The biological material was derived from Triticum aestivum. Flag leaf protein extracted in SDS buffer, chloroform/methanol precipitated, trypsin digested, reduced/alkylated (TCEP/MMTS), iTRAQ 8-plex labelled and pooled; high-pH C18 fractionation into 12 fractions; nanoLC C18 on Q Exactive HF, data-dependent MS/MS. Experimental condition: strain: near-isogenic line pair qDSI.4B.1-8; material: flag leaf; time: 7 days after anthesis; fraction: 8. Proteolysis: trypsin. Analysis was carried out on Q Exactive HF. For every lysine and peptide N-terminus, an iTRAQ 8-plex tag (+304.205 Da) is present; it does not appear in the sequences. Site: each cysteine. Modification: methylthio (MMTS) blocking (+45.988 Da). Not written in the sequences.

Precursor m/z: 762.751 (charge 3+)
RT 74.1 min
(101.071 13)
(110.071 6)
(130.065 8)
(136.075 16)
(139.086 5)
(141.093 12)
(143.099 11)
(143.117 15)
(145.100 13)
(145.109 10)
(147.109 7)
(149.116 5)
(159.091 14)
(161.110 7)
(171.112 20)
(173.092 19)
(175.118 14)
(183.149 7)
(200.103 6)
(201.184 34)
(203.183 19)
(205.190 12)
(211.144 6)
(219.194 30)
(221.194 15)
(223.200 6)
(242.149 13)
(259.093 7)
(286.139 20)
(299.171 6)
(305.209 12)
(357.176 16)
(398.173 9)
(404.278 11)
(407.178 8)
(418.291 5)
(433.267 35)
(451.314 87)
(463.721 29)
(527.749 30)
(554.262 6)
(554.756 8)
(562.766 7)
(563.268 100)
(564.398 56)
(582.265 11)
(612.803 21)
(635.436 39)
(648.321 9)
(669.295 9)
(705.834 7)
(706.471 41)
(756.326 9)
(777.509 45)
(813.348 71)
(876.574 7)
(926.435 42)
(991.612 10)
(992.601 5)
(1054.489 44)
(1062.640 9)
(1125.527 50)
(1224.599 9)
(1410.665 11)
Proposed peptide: QCSSGLQAVADVAAAIK
Conf.: secure, 99%
Next best: none in contention
Chemical formula: C83[13C]14H168N26[15N]2O30S2; Calculated monoisotopic mass: 2285.2333 Da; Bonds covered: 16 of 16; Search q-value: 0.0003; Stretches of unproven order: none
Annotation:
(101.071 13) Q immonium
(110.071 6) ?
(130.065 8) ?
(136.075 16) ?
(139.086 5) ?
(141.093 12) ?
(143.099 11) ?
(143.117 15) int. GL-CO
(145.100 13) ?
(145.109 10) ?
(147.109 7) ?
(149.116 5) ?
(159.091 14) ?
(161.110 7) ?
(171.112 20) int. GL
(173.092 19) ?
(175.118 14) ?
(183.149 7) ?
(200.103 6) int. QA
(201.184 34) ?
(203.183 19) ?
(205.190 12) ?
(211.144 6) ?
(219.194 30) ?
(221.194 15) ?
(223.200 6) ?
(242.149 13) int. LQ
(259.093 7) ?
(286.139 20) int. VAD
(299.171 6) int. GLQ
(305.209 12) tag ion
(357.176 16) int. AVAD
(398.173 9) ?
(404.278 11) ?
(407.178 8) ?
(418.291 5) ?
(433.267 35) b1
(451.314 87) y1
(463.721 29) ?
(527.749 30) ?
(554.262 6) ?
(554.756 8) ?
(562.766 7) ?
(563.268 100) ?
(564.398 56) y2
(582.265 11) b2
(612.803 21) ?
(635.436 39) y3
(648.321 9) ?
(669.295 9) b3
(705.834 7) ?
(706.471 41) y4
(756.326 9) b4
(777.509 45) y5
(813.348 71) b5
(876.574 7) y6
(926.435 42) b6
(991.612 10) y7
(992.601 5) ?
(1054.489 44) b7
(1062.640 9) y8
(1125.527 50) b8
(1224.599 9) b9
(1410.665 11) b11